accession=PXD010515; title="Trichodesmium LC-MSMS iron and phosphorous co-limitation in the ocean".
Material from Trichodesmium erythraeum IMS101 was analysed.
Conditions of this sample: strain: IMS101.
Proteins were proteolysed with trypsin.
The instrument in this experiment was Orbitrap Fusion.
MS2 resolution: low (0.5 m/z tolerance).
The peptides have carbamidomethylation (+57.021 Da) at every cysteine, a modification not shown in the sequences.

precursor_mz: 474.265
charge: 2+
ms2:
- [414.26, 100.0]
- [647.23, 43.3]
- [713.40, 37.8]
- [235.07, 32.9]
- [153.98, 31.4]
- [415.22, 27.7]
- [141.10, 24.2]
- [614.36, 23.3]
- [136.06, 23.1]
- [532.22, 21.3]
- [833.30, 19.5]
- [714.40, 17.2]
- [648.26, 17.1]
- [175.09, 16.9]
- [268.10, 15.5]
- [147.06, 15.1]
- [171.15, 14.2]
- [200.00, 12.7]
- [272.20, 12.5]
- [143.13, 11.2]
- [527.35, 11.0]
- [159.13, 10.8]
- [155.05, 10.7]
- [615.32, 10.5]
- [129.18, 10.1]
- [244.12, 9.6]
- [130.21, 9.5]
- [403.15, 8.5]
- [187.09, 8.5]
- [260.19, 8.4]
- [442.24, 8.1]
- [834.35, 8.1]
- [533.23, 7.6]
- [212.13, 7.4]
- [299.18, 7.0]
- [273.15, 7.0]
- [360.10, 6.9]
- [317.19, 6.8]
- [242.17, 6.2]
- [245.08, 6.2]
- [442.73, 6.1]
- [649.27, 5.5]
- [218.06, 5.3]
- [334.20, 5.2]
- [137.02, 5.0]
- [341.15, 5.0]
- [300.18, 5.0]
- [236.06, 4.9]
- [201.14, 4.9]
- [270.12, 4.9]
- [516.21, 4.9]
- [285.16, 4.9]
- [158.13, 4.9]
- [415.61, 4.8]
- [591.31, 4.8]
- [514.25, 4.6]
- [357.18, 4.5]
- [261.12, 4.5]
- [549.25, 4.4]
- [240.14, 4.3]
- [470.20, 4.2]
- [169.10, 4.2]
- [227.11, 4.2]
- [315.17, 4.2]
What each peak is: 147.06 (y(1) +K), 260.19 (y(2) +L), 317.19 (y(3) +G), 414.26 (y(4) +P), 527.35 (y(5) +L), 614.36 (y(6) +S), 713.40 (y(7) +V), 357.18 (y(7)²⁺), 235.07 (b(2) +SM(+15.99)), 334.20 (b(3) +V), 129.18 (y(1)-H2O), 242.17 (y(2)-H2O), 403.15 (b(4)-H2O), 516.21 (b(5)-H2O), 415.22 (y(4) M+1), 615.32 (y(6) M+1), 714.40 (y(7) M+1)
Match: SM(+15.99)VSLPGLK
How sure: confident, 99%
Other possibilities: nothing close
Modifications: oxidation on M2
Elemental formula: C41H74N10O13S
Monoisotopic mass: 946.5158 Da
Protein match: Transcription termination/antitermination protein NusA (nusA, Q10XM1)
Residues: 2-10
Organism: Trichodesmium erythraeum
Precursor neutral mass: 946.515 Da
Order taken from the database: S1-M2